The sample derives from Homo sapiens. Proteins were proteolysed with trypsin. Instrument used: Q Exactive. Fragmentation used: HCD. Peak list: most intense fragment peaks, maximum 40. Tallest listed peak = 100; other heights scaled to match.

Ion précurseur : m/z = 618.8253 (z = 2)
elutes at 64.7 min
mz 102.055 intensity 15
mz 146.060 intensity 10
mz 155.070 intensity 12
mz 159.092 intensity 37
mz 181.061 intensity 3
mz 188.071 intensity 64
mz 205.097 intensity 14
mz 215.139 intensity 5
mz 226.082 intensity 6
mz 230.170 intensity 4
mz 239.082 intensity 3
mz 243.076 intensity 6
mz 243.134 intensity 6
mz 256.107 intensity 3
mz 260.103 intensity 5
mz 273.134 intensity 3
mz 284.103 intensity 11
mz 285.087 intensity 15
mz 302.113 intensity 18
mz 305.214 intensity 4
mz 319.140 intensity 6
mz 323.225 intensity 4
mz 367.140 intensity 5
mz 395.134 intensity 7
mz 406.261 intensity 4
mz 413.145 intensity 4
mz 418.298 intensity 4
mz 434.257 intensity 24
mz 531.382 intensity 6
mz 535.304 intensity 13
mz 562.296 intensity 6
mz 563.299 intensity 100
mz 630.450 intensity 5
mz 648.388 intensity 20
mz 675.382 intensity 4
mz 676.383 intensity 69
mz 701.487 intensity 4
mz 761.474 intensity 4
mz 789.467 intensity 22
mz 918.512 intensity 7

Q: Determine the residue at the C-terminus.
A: Tryptophan, symbol W.

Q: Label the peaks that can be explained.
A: imm(E) 102.055 | imm(W) 159.092 | y1 205.097 | internal EI-CO 215.139 | internal EI 243.134 | y2-NH3 302.113 | intact tag 305.214 | y2 319.140 | a1 406.261 | b1 434.257 | a2 535.304 | b2 563.299 | a3 648.388 | b3 676.383 | a4 761.474 | b4 789.467 | b5 918.512

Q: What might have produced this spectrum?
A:
1) (tmtpro)-EEILENW [confident]

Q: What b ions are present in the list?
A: b1, b2, b3, b4 and b5.

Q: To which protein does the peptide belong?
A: Reticulocalbin-1 (RCN1, Q15293), residues 303 to 309.

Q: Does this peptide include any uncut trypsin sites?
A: There are none.

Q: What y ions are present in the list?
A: y1 and y2.